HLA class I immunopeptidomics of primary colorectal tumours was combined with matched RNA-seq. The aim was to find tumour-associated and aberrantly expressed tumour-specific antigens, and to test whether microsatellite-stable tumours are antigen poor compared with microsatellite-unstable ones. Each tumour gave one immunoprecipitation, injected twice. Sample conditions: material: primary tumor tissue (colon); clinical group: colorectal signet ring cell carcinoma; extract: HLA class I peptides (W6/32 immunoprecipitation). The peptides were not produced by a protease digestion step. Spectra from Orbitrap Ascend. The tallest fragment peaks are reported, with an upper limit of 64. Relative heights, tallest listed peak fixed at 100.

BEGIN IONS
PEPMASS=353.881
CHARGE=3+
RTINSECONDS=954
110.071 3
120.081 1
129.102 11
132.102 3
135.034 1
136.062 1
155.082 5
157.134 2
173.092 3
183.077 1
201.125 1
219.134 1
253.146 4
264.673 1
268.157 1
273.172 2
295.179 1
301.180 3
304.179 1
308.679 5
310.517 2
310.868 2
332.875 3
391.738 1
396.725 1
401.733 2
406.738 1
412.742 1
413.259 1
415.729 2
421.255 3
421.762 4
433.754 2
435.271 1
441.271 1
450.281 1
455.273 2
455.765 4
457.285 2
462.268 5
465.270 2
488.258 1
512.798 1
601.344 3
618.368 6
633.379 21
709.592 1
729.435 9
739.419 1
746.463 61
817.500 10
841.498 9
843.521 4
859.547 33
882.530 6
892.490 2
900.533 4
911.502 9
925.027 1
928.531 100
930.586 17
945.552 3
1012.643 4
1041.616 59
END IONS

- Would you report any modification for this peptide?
  No, nothing to report.

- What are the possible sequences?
  - EAIKRSRSL, probability 99%

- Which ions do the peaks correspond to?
  m/z 928.53: b8
m/z 746.46: y6
m/z 859.55: y7
m/z 930.59: y8
m/z 841.50: b7
m/z 729.44: y6-17
m/z 911.50: b8-17
m/z 618.37: y5
m/z 462.27: y4
m/z 455.77: b8-18^2
m/z 900.53: a8
m/z 421.76: y7-17^2
m/z 173.09: a2
m/z 132.10: y1
m/z 601.34: y5-17
m/z 421.26: b7^2
m/z 457.29: y8-17^2
m/z 310.87: y8^3
m/z 201.13: y2-18
m/z 412.74: b7-17^2
m/z 183.08: b2-18
m/z 219.13: y2